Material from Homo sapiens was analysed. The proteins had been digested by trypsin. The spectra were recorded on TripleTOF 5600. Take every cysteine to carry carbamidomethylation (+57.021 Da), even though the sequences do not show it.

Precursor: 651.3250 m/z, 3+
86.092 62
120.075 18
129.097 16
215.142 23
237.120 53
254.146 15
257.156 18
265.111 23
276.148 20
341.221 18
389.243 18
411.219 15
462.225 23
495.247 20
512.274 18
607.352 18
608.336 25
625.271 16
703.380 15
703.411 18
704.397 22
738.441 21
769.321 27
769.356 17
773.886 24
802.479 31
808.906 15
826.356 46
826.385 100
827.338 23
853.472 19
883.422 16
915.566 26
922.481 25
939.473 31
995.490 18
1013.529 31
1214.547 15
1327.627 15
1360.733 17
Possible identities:
1) GAGVNLILDCIGGSYWEK (prob. 0.90)
Formula: C87H134N22O27S
Backbone bonds with an ion: 6 of 17
Measured neutral mass: 1950.953 Da
Marked peaks:
495.247,b6-NH3
512.274,b6
607.352,b7-H2O
608.336,b7-NH3
738.441,b8
769.356,y6
826.385,y7
853.472,b9
939.473,y8
995.490,b10-H2O